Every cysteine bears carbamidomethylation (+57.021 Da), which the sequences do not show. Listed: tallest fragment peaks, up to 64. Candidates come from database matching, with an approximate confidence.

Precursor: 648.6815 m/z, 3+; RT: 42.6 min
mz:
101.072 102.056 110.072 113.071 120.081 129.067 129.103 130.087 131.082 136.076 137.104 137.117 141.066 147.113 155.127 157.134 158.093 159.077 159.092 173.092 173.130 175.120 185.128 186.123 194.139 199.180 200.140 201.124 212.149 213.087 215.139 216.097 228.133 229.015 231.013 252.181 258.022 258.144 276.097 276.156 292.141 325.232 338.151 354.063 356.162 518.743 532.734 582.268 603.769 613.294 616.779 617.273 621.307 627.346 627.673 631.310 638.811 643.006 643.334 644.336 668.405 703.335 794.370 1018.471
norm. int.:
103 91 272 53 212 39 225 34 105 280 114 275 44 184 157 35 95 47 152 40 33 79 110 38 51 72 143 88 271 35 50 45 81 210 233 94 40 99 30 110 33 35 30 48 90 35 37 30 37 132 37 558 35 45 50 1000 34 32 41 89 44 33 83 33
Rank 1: GTNDM[Oxidation]K[Label:13C(6)15N(2)]QQHVIETLIGK[Label:13C(6)15N(2)] (prob. 0.85)
Mods: oxidation on M5, a heavy SILAC label on K6 and a heavy SILAC label on K17; Chemical formula: C69[13C]12H138N20[15N]4O28S; Share of listed intensity explained: 25%; Bonds covered: 8 of 16; From protein: T-complex protein 1 subunit epsilon (CCT5, P48643); Protein positions: 497-513; Order taken from the database: G1-T2, N3-H9, T13-L14
Fragment assignments:
mz,ion
101.07,immonium Q
102.06,immonium E
110.07,immonium H
131.08,a2
137.12,y1-H2O
141.07,b2-H2O
155.13,y1
159.08,b2
194.14,y2-H2O
212.15,y2
325.23,y3
532.73,b9^2
582.27,b10^2
627.35,p-CH4SO^3
638.81,b11^2
643.01,p-NH3^3
643.33,p-NH3^3 13C
668.41,y6
703.34,b12^2

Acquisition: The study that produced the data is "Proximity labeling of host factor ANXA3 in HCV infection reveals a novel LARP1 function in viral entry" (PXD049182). Sample conditions: organism: Homo sapiens; hepatitis C virus; strain: Huh7.5; material: cell lysate streptavidin pull-down; extract: biotinylated proteins, streptavidin enrichment, in-gel trypsin digest. Cleavage enzyme: trypsin. The measurements used Q Exactive as the mass spectrometer and HCD for fragmentation.